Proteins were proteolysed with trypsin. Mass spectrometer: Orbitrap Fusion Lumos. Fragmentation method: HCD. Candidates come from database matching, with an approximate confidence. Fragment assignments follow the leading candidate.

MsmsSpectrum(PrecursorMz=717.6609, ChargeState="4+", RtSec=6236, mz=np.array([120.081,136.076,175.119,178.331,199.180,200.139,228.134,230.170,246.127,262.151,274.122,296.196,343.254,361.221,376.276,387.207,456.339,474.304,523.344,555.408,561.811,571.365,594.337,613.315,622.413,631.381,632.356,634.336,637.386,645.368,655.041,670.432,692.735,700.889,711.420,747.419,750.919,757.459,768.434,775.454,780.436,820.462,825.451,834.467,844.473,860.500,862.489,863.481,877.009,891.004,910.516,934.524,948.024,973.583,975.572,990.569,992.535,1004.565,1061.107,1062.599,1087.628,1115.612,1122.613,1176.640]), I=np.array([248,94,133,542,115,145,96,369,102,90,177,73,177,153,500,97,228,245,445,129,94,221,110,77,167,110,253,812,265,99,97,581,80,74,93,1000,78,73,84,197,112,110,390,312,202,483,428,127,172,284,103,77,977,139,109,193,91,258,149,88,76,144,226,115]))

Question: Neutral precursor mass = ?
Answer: 2866.614 Da, from (m/z − 1.00728) × 4.

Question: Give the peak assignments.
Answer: y1 +R (175.119), y2 +S (262.151), y3 +V (361.221), y4 +L (474.304), y5 +C(+57.02) (634.336), y6 +I (747.419), y7 +L (860.500), y8 +L (973.583), y9 +N (1087.628), y15++ (877.009), y16++ +D (934.524), b8 (1115.612), b10++ +ER (700.889), b13++ +VPA (834.467), b14++ +L (891.004), b14+++ (594.337), b15++ +N (948.024), b15+++ (632.356), b16++ +L (1004.565), b17++ +L (1061.107), b13-H2O++ (825.451), a2 (199.180), int(LN-CO) (200.139), int(LN) (228.134), int(IC(+57.02)-CO) (246.127), int(IC(+57.02)) (274.122), int(LIC(+57.02)) (387.207), intact tag (230.170)

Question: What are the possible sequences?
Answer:
1. LLVDSK(+229.16)DDERVPALNLLIC(+57.02)LVSR, 99%

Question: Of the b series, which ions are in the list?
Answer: b8, b10, b13, b14, b15, b16 and b17.